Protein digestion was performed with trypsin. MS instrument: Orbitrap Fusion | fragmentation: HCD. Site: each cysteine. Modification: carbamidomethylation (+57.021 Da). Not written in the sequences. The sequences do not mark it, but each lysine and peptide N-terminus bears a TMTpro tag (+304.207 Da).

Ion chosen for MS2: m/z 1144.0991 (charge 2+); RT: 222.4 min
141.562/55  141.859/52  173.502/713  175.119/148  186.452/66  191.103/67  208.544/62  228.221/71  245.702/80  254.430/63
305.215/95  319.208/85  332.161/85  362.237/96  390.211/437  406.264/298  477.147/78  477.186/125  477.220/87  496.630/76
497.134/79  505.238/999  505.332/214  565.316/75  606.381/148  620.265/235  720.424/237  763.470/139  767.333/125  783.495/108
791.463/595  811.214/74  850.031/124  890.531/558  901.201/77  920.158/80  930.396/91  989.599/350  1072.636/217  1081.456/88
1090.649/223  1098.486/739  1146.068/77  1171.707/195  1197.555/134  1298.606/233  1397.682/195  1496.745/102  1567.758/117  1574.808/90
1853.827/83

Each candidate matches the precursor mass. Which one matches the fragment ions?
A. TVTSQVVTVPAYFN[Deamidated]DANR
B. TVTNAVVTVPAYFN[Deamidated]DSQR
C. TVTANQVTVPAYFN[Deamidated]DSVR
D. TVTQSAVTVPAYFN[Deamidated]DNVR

It is B, TVTNAVVTVPAYFN[Deamidated]DSQR.

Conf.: 99%
Ions assigned:
175.119 → y1
390.211 → y3
505.238 → y4
620.265 → y5
767.333 → y6
930.396 → y7
1098.486 → y9
1197.555 → y10
1298.606 → y11
1397.682 → y12
1496.745 → y13
406.264 → b1
505.332 → b2
606.381 → b3
720.424 → b4
791.463 → b5
890.531 → b6
989.599 → b7
1090.649 → b8
1081.456 → y9-NH3
1072.636 → b8-H2O
1171.707 → b9-H2O
763.470 → a5
332.161 → int(PAY)
305.215 → tag ion